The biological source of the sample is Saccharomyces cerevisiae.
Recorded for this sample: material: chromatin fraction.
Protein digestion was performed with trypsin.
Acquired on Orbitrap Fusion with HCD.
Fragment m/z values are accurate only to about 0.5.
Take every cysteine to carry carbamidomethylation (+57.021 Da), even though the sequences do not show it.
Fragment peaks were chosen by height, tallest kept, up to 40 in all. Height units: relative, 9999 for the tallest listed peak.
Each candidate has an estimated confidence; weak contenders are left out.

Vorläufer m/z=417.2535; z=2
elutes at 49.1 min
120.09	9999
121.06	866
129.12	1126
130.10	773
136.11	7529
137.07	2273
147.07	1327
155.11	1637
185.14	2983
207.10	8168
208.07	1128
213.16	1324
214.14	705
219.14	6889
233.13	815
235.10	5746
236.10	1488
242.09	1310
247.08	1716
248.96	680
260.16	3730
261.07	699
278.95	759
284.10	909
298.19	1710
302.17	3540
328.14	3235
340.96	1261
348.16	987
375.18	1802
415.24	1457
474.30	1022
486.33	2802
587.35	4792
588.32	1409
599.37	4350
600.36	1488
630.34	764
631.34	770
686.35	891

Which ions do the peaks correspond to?
155.11 y1 +K(+8.01); 302.17 y2 +F; 415.24 y3 +L; 486.33 y4 +A; 599.37 y5 +L; 235.10 b2 +AY; 348.16 b3 +L; 284.10 y2-H2O; 207.10 a2; 120.09 F immonium; 136.11 Y immonium; 600.36 y5 isotope

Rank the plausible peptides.
AYLALFK(+8.01)
Conf.: very strong

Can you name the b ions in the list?
b2 and b3.